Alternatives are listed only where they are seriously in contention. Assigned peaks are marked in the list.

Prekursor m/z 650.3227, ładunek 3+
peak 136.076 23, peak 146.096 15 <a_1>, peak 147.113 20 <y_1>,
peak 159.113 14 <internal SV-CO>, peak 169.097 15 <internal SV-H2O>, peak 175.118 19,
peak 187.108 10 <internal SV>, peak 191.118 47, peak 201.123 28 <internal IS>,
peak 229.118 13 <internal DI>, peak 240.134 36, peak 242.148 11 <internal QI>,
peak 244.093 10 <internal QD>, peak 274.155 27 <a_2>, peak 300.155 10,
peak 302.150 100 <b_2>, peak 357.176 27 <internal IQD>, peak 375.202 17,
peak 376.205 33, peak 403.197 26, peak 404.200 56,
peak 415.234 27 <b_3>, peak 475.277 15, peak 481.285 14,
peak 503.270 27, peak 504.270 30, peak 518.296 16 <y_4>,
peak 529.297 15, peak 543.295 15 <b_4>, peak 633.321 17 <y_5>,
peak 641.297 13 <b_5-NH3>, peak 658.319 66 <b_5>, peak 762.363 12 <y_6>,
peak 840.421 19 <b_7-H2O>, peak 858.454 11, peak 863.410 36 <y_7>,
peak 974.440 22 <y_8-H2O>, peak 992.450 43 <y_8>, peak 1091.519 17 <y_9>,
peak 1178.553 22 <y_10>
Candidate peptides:
1. (+26.02)-FQIQDISVETEDNKEK (confidence 0.90)
Monoisotopic mass: 1947.9426 Da
Mass error: +1.9 ppm
Cleavages seen: 12 of 15

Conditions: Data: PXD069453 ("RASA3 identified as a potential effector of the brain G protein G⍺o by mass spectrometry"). The sample under study is from Mus musculus. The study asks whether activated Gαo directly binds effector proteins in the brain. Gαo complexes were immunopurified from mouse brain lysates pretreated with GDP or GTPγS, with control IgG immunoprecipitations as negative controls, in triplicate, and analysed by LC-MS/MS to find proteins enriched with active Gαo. Sample conditions: material: whole brain lysate immunoprecipitate; treatment: anti-Gαo IP, GDP; dose: 100 µM nucleotide; extract: gel plug in-gel tryptic digest. Protease: trypsin. Acquisition instrument: Q Exactive Plus.